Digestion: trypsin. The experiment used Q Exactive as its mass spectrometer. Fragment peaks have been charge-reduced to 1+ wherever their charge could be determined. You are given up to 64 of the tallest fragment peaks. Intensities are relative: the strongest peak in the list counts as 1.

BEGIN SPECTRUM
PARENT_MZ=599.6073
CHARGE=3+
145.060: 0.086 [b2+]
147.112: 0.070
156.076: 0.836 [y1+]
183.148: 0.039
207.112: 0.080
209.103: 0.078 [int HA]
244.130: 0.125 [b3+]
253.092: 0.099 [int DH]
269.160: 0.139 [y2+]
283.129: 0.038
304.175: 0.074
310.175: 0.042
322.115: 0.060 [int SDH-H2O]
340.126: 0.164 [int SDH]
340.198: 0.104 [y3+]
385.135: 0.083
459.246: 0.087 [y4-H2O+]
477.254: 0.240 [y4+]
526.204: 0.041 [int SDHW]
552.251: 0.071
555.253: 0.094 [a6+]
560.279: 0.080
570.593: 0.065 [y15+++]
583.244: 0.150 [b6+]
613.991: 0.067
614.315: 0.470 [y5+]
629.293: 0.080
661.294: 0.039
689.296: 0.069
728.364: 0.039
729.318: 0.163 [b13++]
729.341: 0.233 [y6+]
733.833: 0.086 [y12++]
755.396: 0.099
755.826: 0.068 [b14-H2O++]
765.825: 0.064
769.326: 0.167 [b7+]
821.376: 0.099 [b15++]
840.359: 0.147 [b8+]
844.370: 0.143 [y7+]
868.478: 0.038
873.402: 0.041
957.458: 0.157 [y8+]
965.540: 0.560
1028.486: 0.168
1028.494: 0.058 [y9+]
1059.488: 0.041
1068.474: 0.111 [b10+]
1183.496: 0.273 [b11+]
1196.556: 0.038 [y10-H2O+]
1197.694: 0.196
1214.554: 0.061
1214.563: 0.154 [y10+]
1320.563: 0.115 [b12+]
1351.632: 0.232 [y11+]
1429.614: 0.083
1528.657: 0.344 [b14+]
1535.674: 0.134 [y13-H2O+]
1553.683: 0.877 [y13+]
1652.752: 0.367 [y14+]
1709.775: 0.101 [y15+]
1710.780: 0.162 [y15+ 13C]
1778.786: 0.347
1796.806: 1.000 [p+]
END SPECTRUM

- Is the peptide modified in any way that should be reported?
  Nope.

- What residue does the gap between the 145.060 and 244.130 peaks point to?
  The two peaks differ by 99.070; this matches valine (V), residue mass 99.068.

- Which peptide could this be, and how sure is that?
  SGVSDHWALDDHHALH 0.99